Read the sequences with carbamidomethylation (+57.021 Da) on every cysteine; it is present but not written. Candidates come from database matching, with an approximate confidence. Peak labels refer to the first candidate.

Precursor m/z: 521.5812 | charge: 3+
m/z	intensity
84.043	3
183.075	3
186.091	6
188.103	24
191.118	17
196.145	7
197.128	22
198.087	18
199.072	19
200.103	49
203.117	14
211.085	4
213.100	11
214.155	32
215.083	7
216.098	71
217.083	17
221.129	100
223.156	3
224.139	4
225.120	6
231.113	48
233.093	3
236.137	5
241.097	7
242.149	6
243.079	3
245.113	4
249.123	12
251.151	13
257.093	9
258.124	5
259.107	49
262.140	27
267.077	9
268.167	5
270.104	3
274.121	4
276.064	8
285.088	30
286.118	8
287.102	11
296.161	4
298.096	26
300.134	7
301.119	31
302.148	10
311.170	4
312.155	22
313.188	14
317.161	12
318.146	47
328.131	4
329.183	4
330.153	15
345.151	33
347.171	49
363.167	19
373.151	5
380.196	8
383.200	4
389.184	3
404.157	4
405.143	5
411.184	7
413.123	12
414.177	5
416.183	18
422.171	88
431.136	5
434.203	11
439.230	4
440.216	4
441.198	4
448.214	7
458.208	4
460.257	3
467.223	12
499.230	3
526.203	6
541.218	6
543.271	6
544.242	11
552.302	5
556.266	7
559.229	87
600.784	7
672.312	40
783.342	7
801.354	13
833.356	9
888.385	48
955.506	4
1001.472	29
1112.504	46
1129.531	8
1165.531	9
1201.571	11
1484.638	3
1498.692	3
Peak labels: 262.14 y2 | 422.17 y3 | 559.23 y4 | 672.31 y5 | 801.35 y6 | 888.39 y7 | 1001.47 y8 | 1129.53 y9 | 600.78 y10^2+ | 216.10 b2 | 363.17 b3 | 434.20 b4 | 245.11 y2-17 | 404.16 y3-18 | 405.14 y3-17 | 541.22 y4-18 | 783.34 y6-18 | 1112.50 y9-17 | 556.27 y9-18^2+ | 198.09 b2-18 | 199.07 b2-17 | 188.10 a2 | 311.17 internal QLS-18 | 313.19 internal AQL | 329.18 internal QLS | 347.17 internal FAQ | 411.18 internal LHC | 413.12 internal HCD | 460.26 internal FAQL | 467.22 internal SELH | 84.04 imm E-18
What it could be:
1) NTFAQLSELHCDK | very strong, 99%
Formula: C66H103N19O23S
Calculated mass: 1561.7195 Da
Share of listed intensity explained: 44%
Bond coverage: 10 of 12
Order not fixed by the main ion series: N1-T2, D12-K13

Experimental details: Sample details: extract: tryptic peptide digest. Cleaved with trypsin. Acquired on timsTOF HT.